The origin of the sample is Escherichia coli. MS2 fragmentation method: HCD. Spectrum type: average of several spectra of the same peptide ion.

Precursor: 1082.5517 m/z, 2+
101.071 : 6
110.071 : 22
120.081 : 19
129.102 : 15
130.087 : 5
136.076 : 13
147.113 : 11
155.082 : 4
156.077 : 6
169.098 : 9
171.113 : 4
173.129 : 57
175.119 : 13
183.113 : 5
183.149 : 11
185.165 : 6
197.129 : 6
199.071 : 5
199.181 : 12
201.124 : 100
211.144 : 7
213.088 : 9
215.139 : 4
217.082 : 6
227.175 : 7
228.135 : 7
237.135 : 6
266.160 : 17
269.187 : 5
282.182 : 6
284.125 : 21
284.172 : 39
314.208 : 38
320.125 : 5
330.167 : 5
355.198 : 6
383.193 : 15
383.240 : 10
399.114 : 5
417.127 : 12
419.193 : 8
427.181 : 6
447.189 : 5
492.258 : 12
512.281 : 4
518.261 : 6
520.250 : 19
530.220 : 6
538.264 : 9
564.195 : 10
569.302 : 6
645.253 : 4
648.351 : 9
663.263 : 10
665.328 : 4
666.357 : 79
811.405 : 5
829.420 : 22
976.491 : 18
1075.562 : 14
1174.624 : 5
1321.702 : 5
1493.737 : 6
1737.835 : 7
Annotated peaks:
201.124,b2
666.357,y6
173.129,a2
284.172,y2
314.208,b3
829.420,y7
110.071,imm H
284.125,internal-PGE
120.081,imm F
520.250,internal-PGEVH
976.491,y8
266.160,y2-H2O
383.193,internal-PGEV
129.102,y1-H2O
1075.562,y9
136.076,imm Y
417.127,internal-N(+0.98)EGD
199.181,internal-IL-CO
147.113,y1
383.240,y3
648.351,y6-H2O
419.193,internal-GDFV
227.175,internal-IL
237.135,internal-VH
1493.737,y13
569.302,y5
1321.702,y11
811.405,y7-H2O
1174.624,y10
130.087,y1-NH3
183.113,b2-H2O
320.125,internal-GDF
447.189,internal-YPGE
512.281,y4
155.082,internal-PG
Top candidate: TVILN(+0.98)EGDFVVFYPGEVHK
Confidence in the match: 0.99
Elemental formula: C102H150N22O30; Calculated monoisotopic mass: 2163.0888 Da; Bonds covered: 14 of 18; From protein: Toxin-antitoxin biofilm protein TabA (tabA, P0AF96); Protein positions: 111-129; Order not shown by the fragments: T1-V2, L4-E6, G7-D8